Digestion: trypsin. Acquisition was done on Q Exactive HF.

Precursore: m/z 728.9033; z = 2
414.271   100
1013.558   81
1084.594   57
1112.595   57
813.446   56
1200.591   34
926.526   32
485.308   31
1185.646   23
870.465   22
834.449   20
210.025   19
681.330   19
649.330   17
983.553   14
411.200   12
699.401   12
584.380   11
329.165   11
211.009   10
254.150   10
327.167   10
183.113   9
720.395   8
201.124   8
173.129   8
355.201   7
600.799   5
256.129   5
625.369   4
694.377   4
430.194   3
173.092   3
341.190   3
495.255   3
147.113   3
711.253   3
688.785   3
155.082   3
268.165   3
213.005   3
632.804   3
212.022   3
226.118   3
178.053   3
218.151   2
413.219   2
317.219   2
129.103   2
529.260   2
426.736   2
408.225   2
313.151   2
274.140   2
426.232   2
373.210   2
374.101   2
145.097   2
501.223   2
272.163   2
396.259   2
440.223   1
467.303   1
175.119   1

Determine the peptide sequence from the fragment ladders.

For the precursor at m/z 728.9033 in charge state 2+, the neutral mass is 1455.792 Da.

Take water plus a proton (19.018) as the start and read the y series from the C-terminus:
y1 147.113: +128.095 = K
y3 317.219: +170.106 = possibly A + V, or G + L/I
y4 414.271: +97.052 = P
y5 485.308: +71.037 = A
y6 584.380: +99.072 = V
y7 699.401: +115.021 = D
y8 813.446: +114.045 = N
y9 926.526: +113.080 = L/I
y10 1013.558: +87.032 = S
y11 1084.594: +71.036 = A
y12 1185.646: +101.052 = T
Gap from the last y ion to MH+: 271.15 = a stretch of undetermined residues

The b ladder begins at 1.007 (a proton) and is read from the N-terminus:
b2 201.124: +200.117 = possibly L/I + S, or T + V
b3 272.163: +71.039 = A
b4 373.210: +101.047 = T

Result: {200.117}ATASLNDVAP{170.106}K, incomplete where a mass is shown. Each L may be isoleucine.

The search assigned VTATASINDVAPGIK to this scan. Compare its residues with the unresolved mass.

The gap of 200.117 is VT, calculated 200.116.
The gap of 170.106 is GI, calculated 170.106.
The whole peptide comes to 1455.793 Da, against 1455.792 measured.

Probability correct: 99%
Marked peaks: 414.271: y4, 1013.558: y10, 1084.594: y11, 813.446: y8, 926.526: y9, 485.308: y5, 1185.646: y12, 699.401: y7, 584.380: y6, 254.150: b3-H2O, 183.113: b2-H2O, 720.395: precursor-NH3++, 201.124: b2, 173.129: a2, 355.201: b4-H2O, 256.129: int TAT-H2O, 430.194: int SIND, 173.092: int TA, 147.113: y1, 155.082: int PG, 268.165: int VAP, 226.118: int APG, 317.219: y3, 129.103: y1-H2O, 274.140: int TAT, 426.232: b5-H2O, 373.210: b4, 145.097: int TA-CO, 272.163: b3, 396.259: y4-H2O